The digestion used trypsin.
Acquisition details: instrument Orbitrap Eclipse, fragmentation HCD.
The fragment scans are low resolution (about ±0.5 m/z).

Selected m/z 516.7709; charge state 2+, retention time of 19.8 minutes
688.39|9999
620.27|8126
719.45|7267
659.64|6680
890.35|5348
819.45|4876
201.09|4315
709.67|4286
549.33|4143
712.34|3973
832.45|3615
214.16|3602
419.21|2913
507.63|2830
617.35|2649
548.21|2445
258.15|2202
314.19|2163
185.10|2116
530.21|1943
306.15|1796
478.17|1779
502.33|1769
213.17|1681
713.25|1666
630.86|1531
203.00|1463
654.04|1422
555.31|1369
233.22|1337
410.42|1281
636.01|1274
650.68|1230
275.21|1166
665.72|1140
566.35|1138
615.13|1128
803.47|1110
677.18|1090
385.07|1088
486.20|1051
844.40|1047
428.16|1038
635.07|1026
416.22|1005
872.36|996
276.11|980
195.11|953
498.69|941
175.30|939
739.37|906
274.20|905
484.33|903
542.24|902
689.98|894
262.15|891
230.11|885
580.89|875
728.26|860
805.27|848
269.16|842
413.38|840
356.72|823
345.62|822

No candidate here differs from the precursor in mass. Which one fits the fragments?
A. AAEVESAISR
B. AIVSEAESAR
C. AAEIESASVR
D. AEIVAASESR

Option D: AEIVAASESR. The number of matched b and y ions is 3 for A, 2 for B, 4 for C and 13 for D.

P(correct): 0.99
Matched peaks:
b2	201.09
y2	262.15
y5 2+	275.21
b3	314.19
b4	413.38
y4	478.17
b5	484.33
y5	549.33
b6	555.31
y6	620.27
y7	719.45
y8	832.45